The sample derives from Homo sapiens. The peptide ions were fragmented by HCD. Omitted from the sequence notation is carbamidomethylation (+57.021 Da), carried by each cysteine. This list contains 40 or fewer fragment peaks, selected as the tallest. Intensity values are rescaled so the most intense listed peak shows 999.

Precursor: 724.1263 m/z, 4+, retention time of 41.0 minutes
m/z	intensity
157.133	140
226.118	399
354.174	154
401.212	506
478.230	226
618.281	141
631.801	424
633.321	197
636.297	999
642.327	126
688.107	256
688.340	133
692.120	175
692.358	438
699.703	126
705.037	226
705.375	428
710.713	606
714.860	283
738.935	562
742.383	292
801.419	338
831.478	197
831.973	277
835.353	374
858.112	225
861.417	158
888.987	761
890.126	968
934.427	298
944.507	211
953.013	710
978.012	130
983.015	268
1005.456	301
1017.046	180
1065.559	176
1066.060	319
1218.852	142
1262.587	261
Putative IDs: {"GAPPPADSAPQQN[Deamidated]GQPLRPLVPDASKQR": "likely, 80%", "GAPPPADSAPQQNGQ[Deamidated]PLRPLVPDASKQR": "unlikely, 5%"}
Same sequence; the site is what is uncertain.
Protein match: PDZ and LIM domain protein 7 (PDLIM7, Q9NR12)
Position in protein: 120-147
Organism: Homo sapiens
Observed mass: 2892.476 Da
Identified fragments for the first candidate: 226.12 b(3), 354.17 int(PQQ), 401.21 y(7)(2+), 478.23 int(PPPAD), 710.71 y(19)(3+), 738.94 y(13)(2+), 801.42 y(7), 831.48 y(15)(2+), 831.97 y(15)(2+)+i, 861.42 b(10), 888.99 y(16)(2+), 890.13 y(25)(3+), 944.51 y(17)-17(2+), 953.01 y(17)(2+), 1017.05 y(18)(2+), 1065.56 y(19)(2+), 1066.06 y(19)(2+)+i